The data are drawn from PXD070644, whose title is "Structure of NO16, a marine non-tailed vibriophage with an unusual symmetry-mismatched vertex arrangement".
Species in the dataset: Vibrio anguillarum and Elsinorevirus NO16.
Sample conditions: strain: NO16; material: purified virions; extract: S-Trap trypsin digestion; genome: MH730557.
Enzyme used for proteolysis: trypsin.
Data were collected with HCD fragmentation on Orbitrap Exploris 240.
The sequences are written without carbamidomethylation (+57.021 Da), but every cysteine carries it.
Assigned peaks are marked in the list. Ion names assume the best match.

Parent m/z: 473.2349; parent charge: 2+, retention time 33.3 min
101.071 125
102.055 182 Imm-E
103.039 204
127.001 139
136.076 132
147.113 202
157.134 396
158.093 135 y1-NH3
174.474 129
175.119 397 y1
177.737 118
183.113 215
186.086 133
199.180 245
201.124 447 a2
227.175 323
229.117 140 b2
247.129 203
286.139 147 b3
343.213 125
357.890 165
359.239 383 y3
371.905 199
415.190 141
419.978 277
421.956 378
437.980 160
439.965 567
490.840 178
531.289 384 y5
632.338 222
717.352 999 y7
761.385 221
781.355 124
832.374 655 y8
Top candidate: LDGEGDIAR, probability 99%
Chemical formula: C38H64N12O16 | Calculated monoisotopic mass: 944.4563 Da | Precursor error: -1.1 ppm | Matched intensity: 42% | Backbone bonds with an ion: 6 of 8 | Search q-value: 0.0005 | Source protein: DUF87 domain-containing protein (EAY07_15860, A0AAW4AK00) | Residues: 162-170 | Protein's organism: Vibrio anguillarum | Observed mass: 944.455 Da | Stretches of unproven order: G5-D6, I7-A8